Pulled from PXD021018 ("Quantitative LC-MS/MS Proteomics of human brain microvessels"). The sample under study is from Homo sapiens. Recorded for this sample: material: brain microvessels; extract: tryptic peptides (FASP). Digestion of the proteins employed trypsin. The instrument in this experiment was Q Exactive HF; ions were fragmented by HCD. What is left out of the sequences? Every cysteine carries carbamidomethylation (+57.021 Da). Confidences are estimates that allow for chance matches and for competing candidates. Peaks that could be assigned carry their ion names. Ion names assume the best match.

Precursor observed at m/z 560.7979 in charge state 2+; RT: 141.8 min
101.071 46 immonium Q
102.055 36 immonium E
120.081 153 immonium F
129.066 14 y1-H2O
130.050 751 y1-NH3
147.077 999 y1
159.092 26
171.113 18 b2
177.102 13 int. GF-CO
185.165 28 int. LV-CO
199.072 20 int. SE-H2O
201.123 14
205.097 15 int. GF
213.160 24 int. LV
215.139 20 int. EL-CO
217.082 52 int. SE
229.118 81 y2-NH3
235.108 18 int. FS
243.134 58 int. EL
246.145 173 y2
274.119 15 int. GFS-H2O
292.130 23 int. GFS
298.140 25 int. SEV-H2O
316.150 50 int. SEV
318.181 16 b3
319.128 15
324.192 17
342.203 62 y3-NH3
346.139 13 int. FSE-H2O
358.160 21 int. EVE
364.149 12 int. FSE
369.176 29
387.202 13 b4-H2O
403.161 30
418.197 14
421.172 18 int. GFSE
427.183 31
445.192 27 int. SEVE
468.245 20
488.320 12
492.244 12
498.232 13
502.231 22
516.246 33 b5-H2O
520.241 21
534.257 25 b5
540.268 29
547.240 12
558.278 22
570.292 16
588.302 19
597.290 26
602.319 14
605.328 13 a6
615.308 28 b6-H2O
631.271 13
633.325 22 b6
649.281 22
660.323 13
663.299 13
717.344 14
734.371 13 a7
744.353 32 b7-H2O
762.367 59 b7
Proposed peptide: LGFSEVELVQ - 0.99
Elemental formula: C51H81N11O17; Monoisotopic mass: 1119.5812 Da; Error: +0.1 ppm; Backbone bonds with an ion: 7 of 9; Taxon: Homo sapiens; Specificity: one end was not made by the enzyme; Order taken from the database: L1-G2, S4-E5